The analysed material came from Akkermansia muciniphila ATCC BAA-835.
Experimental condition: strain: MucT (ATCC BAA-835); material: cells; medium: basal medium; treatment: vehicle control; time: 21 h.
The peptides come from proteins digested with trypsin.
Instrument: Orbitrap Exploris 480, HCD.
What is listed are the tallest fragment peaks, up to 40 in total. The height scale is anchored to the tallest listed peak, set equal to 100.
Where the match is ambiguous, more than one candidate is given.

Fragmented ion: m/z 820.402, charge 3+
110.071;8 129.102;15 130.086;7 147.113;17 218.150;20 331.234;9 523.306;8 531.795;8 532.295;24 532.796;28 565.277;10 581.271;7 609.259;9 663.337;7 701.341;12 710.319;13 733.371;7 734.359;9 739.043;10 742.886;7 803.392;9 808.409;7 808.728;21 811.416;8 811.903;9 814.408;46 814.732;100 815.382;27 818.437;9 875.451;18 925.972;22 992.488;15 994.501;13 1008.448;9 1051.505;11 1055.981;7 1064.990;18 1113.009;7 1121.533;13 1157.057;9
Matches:
- EDLNHTGAHKLNHC(pam)MGEGLLAK [90%]
Modifications: propionamide on C14 | Share of listed intensity explained: 73% | Backbone bonds with an ion: 14 of 21 | Neutral mass: 2458.184 Da
Annotated peaks:
110.071;8[Imm-H] 129.102;15[y1-H2O] 130.086;7[y1-NH3] 147.113;17[y1] 218.150;20[y2] 331.234;9[y3] 523.306;8[none] 531.795;8[none] 532.295;24[none] 532.796;28[none] 565.277;10[y10++] 581.271;7[a5] 609.259;9[b5] 663.337;7[none] 701.341;12[none] 710.319;13[b6] 733.371;7[none] 734.359;9[b13++] 739.043;10[y20+++] 742.886;7[y13++] 803.392;9[none] 808.409;7[none] 808.728;21[none] 811.416;8[y14++] 811.903;9[none] 814.408;46[precursor-H2O+++] 814.732;100[precursor-NH3+++] 815.382;27[none] 818.437;9[y8] 875.451;18[y16++] 925.972;22[y17++] 992.488;15[y9] 994.501;13[y18++] 1008.448;9[b18++] 1051.505;11[y19++] 1055.981;7[b19-H2O++] 1064.990;18[b19++] 1113.009;7[b20-NH3++] 1121.533;13[b20++] 1157.057;9[b21++]